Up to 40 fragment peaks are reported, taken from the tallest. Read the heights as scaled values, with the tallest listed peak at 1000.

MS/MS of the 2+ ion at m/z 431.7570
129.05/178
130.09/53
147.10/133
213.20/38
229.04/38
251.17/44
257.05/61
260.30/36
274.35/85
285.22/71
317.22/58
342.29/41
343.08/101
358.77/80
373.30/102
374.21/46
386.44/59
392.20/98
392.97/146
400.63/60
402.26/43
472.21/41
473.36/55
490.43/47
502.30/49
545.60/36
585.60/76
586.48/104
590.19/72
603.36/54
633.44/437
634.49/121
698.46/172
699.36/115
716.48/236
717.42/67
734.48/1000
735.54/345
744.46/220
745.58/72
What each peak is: {"147.10": "y1 +K", "260.30": "y2 +I", "373.30": "y3 +L", "502.30": "y4 +E", "633.44": "y5 +M", "317.22": "y5^2+", "734.48": "y6 +T", "490.43": "b4", "603.36": "b5 +L", "716.48": "b6 +I", "213.20": "b2-NH3", "472.21": "b4-H2O", "473.36": "b4-NH3", "698.46": "b6-H2O", "358.77": "b6^2+ or y6-H2O^2+", "634.49": "y5 M+1", "735.54": "y6 M+1"}
Likeliest peptide: KTMELIK, probability 0.99
Modifications: none; Precursor mass error: +0.1 ppm; Bonds covered: 6 of 6; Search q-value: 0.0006; Measured neutral mass: 861.499 Da; Stretches of unproven order: none

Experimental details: The material is from Bacillus subtilis subsp. subtilis str. 168. Recorded for this sample: strain: 168; material: cells; medium: LB; extract: anti-FLAG affinity pull-down, in-gel tryptic digest. Digestion of the proteins employed trypsin. Acquisition was done on Q Exactive Plus. Low-resolution MS/MS; allow 0.5 m/z on fragment masses.